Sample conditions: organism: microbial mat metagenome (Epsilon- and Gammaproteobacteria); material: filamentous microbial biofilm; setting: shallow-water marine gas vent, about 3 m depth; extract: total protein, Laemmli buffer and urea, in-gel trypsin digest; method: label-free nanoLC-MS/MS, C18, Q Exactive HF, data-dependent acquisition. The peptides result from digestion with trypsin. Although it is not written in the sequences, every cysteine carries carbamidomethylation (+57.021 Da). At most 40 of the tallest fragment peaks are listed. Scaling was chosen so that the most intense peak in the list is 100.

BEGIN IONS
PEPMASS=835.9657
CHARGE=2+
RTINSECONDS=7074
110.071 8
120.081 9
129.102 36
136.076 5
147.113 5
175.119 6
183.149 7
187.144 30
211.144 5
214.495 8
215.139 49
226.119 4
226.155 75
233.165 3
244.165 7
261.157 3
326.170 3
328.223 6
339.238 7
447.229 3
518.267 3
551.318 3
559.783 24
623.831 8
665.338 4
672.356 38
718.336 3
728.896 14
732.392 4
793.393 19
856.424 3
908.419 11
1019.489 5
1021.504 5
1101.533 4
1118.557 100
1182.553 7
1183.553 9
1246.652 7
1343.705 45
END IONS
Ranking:
1. TLLPKPIDQFASANR - very strong
Mods: none
Formula: C75H123N21O22
Monoisotopic mass: 1669.9152 Da
Precursor error: +1.0 ppm
Intensity explained: 82%
Bonds covered: 11 of 14
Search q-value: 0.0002
Order taken from the database: T1-L2, S12-N14
Fragment assignments:
120.081	imm(F)
175.119	y1
183.149	int. LP-CO
187.144	a2
211.144	int. LP
215.139	b2
226.155	int. PK
326.170	int. PID
328.223	b3
339.238	int. LPK
447.229	y4
518.267	y5
551.318	int. PKPID
559.783	y10++
623.831	y11++
665.338	y6
672.356	y12++
728.896	y13++
793.393	y7
908.419	y8
1021.504	y9
1101.533	y10-NH3
1118.557	y10
1246.652	y11
1343.705	y12